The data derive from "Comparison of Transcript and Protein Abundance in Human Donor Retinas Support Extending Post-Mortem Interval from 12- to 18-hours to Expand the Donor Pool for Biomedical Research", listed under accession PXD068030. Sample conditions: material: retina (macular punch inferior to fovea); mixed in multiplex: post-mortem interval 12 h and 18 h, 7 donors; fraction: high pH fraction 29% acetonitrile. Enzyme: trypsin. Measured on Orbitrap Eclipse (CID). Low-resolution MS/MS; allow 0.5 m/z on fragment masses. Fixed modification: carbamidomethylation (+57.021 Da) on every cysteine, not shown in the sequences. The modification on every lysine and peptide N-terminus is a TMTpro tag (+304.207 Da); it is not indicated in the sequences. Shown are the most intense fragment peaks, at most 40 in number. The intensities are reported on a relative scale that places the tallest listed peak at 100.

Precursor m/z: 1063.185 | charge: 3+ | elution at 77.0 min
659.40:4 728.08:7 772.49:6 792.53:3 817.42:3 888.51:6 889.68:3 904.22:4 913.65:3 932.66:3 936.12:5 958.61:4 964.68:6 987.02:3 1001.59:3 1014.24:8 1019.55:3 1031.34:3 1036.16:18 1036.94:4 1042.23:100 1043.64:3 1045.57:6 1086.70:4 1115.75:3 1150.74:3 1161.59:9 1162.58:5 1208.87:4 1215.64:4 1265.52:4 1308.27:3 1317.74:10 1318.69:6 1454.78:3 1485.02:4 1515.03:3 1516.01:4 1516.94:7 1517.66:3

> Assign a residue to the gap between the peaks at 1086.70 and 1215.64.
Delta = 128.94; match: glutamate (E) (residue mass 129.04).

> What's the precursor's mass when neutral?
Neutral mass = 3 × (m/z − 1.00728) = 3186.533 Da.

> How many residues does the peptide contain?
The peptide is 26 residues long.

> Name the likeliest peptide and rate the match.
1) PAWLWGAEM[+15.9949]GANEHGVCIANEAINTR - 99%

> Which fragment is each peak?
b3 659.40
y13^2 728.08
b4 772.49
y14^2 792.53
y7 817.42
y8 888.51
y8 M+1 889.68
y17^2 913.65
b14^2 936.12
b5 958.61
b15^2 964.68
y18^2 987.02
y9 1001.59
b16^2 1014.24
b7 1086.70
y21^2 1115.75
b18^2 1150.74
y10 1161.59
y10 M+1 1162.58
b8 1215.64
y12 1317.74
y12 M+1 1318.69
y13 1454.78

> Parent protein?
Secernin-1 (SCRN1, Q12765), residues 73 to 98.

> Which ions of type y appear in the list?
y7, y8, y9, y10, y12, y13, y14, y17, y18 and y21.